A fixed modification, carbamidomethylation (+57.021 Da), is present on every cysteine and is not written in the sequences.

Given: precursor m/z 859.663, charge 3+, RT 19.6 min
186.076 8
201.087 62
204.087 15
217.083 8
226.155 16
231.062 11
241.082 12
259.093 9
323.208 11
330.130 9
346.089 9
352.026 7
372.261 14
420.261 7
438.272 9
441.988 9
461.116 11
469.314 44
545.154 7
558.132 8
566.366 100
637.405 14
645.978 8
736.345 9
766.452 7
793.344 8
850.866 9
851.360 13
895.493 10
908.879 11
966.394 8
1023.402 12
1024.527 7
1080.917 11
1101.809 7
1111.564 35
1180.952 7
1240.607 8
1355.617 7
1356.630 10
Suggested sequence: AEESDDDDDDDDESEEEAPPPKK (prob. 0.99)
Elemental formula: C101H149N25O54; Intensity explained: 76%; Protein match: Nucleolin (ncl, A0A671Z3U5); Measured neutral mass: 2575.967 Da; Order taken from the database: A1-E2, P21-K23
Ion assignments:
372.261	y3 +PKK
469.314	y4 +P
566.366	y5 +P
637.405	y6 +A
766.452	y7 +E
895.493	y8 +E
1024.527	y9 +E
1111.564	y10 +S
1240.607	y11 +E
793.344	y14 2+ +DDD
850.866	y15 2+ +D
1023.402	y18 2+ +DDD
1080.917	y19 2+ +D
201.087	b2 +AE
330.130	b3 +E
217.083	int ES
226.155	int PK
231.062	int DD
241.082	int EE-H2O
259.093	int EE
323.208	int PPK
346.089	int DDD
420.261	int PPPK
461.116	int DDDD

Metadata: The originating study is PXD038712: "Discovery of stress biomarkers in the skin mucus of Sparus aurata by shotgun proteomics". The sample under study is from Sparus aurata. The sample: material: skin mucus; treatment: hypoxia. The peptides come from proteins digested with trypsin. Source instrument: Q Exactive.